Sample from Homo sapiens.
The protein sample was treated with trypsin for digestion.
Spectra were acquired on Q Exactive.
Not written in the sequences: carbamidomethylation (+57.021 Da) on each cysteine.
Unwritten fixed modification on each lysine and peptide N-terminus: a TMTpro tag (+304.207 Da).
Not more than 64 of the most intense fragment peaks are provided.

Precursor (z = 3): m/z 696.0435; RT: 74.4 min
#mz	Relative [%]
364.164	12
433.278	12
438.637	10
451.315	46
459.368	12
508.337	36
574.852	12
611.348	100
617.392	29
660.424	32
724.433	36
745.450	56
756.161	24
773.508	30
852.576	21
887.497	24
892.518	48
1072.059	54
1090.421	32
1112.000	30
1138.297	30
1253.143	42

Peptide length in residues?
A total of 11 residues.

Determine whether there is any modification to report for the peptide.
None to report.

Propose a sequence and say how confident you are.
QALQFFCYICK
Match confidence: high, 99%

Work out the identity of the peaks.
611.348  y2
745.450  b4
892.518  b5
451.315  y1
724.433  y3
617.392  b3
887.497  y4

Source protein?
Cip1-interacting zinc finger protein (CIZ1, Q9ULV3), residues 589 to 599.

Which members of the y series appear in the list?
y1, y2, y3 and y4.